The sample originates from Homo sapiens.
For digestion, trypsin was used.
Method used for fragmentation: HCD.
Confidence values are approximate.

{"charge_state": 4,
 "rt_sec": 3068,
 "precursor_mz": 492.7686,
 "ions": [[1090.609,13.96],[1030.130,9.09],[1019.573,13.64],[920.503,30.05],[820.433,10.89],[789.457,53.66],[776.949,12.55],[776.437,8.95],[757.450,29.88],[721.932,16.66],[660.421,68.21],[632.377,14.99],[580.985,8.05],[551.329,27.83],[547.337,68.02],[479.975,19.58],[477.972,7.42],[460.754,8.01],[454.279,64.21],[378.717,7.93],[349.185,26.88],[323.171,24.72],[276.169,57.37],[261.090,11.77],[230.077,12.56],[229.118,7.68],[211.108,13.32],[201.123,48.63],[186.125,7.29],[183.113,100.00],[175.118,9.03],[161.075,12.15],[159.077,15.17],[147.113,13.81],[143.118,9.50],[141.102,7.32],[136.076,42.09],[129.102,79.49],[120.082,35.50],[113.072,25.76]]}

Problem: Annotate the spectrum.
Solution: 147.113 = y1, 547.337 = y4, 183.113 = y4(3+), 660.421 = y5, 789.457 = y6, 920.503 = y7, 460.754 = y7(2+), 1019.573 = y8, 1090.609 = y9, 776.437 = y13(2+), 229.118 = b2, 129.102 = y1-H2O, 211.108 = b2-H2O, 201.123 = a2, 186.125 = int GK, 261.090 = int ME, 349.185 = int YGK, 120.082 = immonium F, 136.076 = immonium Y

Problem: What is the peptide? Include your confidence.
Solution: EVGMYGKIAVMELFRPK
How sure: confident, 99%

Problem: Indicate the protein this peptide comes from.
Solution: DNA damage-binding protein 1 (DDB1, Q16531), residues 54 to 70.

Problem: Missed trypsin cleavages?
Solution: 1, located after K7.